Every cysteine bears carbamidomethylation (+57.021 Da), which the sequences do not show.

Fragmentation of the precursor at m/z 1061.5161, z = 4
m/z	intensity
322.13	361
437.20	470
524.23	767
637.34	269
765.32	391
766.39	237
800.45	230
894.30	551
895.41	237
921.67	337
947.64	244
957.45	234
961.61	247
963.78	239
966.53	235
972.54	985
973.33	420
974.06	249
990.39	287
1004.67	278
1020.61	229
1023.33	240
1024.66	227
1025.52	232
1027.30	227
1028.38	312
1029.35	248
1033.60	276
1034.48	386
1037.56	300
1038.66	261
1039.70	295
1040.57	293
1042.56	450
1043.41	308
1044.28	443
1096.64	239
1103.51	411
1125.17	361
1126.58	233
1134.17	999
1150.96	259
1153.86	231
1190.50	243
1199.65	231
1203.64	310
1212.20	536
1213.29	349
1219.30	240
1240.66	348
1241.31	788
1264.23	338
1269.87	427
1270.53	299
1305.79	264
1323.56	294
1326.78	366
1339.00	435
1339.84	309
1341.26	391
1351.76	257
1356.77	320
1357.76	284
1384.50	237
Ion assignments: y2 at 322.13 | y3 at 437.20 | y4 at 524.23 | y5 at 637.34 | y6 at 765.32 | y7 at 894.30 | y20(2+) at 1150.96 | y31(3+) at 1199.65 | b12 at 1384.50 | b17(2+) at 972.54 | b20(2+) at 1134.17 | b22(2+) at 1212.20 | b24(2+) at 1326.78 | y8-NH3 at 990.39 | b20-H2O(2+) at 1125.17 | y11-H2O or y23(2+) at 1323.56 | y6 isotope at 766.39 | y7 isotope at 895.41
Assignment: LGEFTVPEHQFVTLEDTPLLGVTQSYSCSLEQISDFR
Probability: 0.90
Mods: only the fixed ones
Elemental formula: C189H288N46O63S
Calculated mass: 4242.0467 Da
Precursor error: -2.7 ppm
Order not shown by the fragments: L1-V6, P7-V12, T13-T17, P18-L20, G21-V22, T23-Q24, S25-L30, F36-R37

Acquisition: The study profiles the proteome of Salmonella enterica serovar Typhimurium cells infected with the giant phage SPN3US. It compares them with an uninfected culture at 20 minutes post infection. Each sample's gel lane was cut into six slices that were analysed separately. The proteins were cleaved with trypsin. The spectra were recorded on LTQ Orbitrap Velos. Fragment tolerance: 0.5 m/z.